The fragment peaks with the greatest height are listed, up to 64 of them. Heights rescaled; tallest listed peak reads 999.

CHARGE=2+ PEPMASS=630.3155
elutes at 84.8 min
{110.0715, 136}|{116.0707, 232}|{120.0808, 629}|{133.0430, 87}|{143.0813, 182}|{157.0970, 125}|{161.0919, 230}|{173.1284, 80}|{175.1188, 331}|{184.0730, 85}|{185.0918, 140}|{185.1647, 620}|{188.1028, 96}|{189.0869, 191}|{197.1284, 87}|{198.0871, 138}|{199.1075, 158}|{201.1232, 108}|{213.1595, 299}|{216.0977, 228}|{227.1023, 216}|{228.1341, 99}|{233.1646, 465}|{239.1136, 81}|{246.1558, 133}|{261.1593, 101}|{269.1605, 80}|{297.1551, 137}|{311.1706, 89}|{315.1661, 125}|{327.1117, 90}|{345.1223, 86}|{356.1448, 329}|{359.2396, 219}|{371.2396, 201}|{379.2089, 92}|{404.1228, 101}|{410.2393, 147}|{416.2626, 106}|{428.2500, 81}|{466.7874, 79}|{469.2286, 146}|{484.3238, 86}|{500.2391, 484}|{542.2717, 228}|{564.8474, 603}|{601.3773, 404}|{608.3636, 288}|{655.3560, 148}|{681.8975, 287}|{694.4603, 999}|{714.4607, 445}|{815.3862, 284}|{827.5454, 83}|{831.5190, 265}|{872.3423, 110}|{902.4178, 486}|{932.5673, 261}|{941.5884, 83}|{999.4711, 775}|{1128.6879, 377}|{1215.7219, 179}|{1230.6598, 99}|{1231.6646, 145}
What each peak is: {"F immonium": 120.0808, "C(cam) immonium": 133.0430, "y1": 175.1188, "a2": 233.1646, "b2": 261.1593, "internal PSC[Carbamidomethyl]-H2O": 327.1117, "internal PSC[Carbamidomethyl]": 345.1223, "y3": 379.2089, "y8 2+": 500.2391, "y4": 542.2717, "y5": 655.3560, "y6": 815.3862, "y7": 902.4178, "y8": 999.4711}
Proposed peptide: FLPSC[Carbamidomethyl]LYFGR
Assignment confidence: confident, 99%
PTMs: carbamidomethylation on C5
Chemical formula: C60H86N14O14S
Monoisotopic mass: 1258.6169 Da
Precursor mass error: -0.3 ppm
Bond coverage: 7 of 9
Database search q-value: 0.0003
From protein: Glycoside hydrolase, superfamily (A0A0F7SU86)
Protein positions: 457-466

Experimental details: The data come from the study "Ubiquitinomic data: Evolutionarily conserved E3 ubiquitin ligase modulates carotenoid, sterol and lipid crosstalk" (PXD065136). Organism: Phaffia rhodozyma. Recorded for this sample: strain: CBS 6938; material: cells; time: 12 h culture; extract: K-ε-GG ubiquitin remnant peptide enrichment. Cleavage enzyme: trypsin. The mass spectrometer used was Q Exactive HF-X, with HCD as the fragmentation method.